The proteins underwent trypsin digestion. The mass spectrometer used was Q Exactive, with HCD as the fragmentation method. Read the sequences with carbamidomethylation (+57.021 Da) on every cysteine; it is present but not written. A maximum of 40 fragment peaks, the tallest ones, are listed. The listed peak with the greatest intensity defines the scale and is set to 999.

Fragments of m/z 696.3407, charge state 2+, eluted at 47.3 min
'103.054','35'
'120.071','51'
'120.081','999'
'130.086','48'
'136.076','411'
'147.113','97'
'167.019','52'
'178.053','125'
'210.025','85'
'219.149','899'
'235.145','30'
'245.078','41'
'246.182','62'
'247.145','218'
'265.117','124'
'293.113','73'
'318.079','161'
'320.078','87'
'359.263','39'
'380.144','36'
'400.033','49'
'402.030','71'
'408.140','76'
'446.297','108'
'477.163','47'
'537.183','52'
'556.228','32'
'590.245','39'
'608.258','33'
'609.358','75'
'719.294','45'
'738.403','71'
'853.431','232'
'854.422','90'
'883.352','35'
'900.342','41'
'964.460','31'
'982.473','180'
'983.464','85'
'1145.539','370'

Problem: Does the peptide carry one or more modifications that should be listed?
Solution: The answer is no.

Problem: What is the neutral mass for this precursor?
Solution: The neutral mass is 1390.667 Da, from (m/z − 1.00728) × 2.

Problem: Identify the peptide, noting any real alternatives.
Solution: FVYEDEYSLVK [almost certain]

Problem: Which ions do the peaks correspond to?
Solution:
120.081,Imm-F
130.086,y1-NH3
136.076,Imm-Y
147.113,y1
219.149,a2
245.078,internal-ED
246.182,y2
247.145,b2
265.117,internal-YE-CO
293.113,internal-YE
359.263,y3
380.144,internal-EYS
408.140,internal-YED
446.297,y4
537.183,internal-YEDE
609.358,y5
738.403,y6
853.431,y7
964.460,y8-H2O
982.473,y8
1145.539,y9

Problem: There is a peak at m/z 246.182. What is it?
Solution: Identity of m/z 246.182: y2 - the last 2 residues (VK), charge 1+.

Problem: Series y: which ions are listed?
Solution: y1, y2, y3, y4, y5, y6, y7, y8 and y9.

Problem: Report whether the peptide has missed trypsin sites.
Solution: No missed sites.

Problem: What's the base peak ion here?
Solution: The signal at m/z 120.081 corresponds to Imm-F, namely the immonium ion of phenylalanine.